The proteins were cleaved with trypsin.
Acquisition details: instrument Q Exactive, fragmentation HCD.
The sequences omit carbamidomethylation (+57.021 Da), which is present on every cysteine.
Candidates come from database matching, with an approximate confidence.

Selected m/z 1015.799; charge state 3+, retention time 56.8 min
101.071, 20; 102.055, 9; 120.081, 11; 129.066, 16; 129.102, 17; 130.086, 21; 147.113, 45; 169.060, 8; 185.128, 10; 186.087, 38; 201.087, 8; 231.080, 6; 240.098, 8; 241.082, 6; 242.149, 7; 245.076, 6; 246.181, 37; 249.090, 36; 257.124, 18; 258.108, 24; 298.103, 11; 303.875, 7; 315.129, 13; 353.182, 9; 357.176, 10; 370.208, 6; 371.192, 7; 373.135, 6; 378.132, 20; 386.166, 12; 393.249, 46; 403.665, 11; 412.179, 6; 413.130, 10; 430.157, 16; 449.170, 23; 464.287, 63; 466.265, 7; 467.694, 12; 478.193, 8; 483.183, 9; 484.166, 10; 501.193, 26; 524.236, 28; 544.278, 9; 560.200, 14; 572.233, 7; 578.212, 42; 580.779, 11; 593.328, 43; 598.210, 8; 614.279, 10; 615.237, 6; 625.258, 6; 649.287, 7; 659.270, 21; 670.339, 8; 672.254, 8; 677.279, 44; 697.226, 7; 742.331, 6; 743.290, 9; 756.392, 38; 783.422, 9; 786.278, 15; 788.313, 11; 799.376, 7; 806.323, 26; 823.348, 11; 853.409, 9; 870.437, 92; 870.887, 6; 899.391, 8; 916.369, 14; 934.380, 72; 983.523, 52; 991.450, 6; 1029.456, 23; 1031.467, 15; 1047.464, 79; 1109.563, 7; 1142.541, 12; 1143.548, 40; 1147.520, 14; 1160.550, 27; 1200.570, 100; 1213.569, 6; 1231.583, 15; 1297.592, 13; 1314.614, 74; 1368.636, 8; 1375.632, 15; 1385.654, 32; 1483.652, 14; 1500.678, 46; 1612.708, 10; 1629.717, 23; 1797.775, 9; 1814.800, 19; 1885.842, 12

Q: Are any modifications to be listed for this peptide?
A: Yes. Mods: oxidation on M1.

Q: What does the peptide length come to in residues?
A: A total of 27 residues.

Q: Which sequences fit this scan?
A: M(ox)TEAEVEQLLAGQEDANGCINYEAFVK 99%

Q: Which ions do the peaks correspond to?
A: 101.071: Imm-Q; 102.055: Imm-E; 120.081: Imm-F; 129.066: AG internal; 129.102: y1-18; 130.086: y1-17; 147.113: y1; 185.128: LA internal; 186.087: GQ internal; 201.087: EA internal; 231.080: b2-18; 240.098: EQ-18 internal; 242.149: QL internal; 245.076: ED internal; 246.181: y2; 249.090: b2; 257.124: AGQ internal; 258.108: EQ internal; 315.129: GQE internal; 353.182: EQL-18 internal; 357.176: VEQ internal; 370.208: LAGQ internal; 371.192: EQL internal; 373.135: QED internal; 378.132: b3; 386.166: AGQE internal; 393.249: y3; 430.157: GQED internal; 449.170: b4; 464.287: y4; 478.193: NYEA internal; 560.200: b5-18; 578.212: b5; 593.328: y5; 649.287: a6; 659.270: b6-18; 677.279: b6; 742.331: y13-17(2+); 756.392: y6; 788.313: b7-18; 806.323: b7; 853.409: y7-17; 870.437: y7; 870.887: y15-17(2+); 899.391: y16-17(2+); 916.369: b8-18; 934.380: b8; 983.523: y8; 991.450: y18-17(2+); 1029.456: b9-18; 1047.464: b9; 1142.541: b10-18; 1143.548: y9; 1160.550: b10; 1200.570: y10; 1213.569: b11-18; 1231.583: b11; 1297.592: y11-17; 1314.614: y11; 1385.654: y12; 1483.652: y13-17; 1500.678: y13; 1629.717: y14; 1797.775: y16-17; 1814.800: y16; 1885.842: y17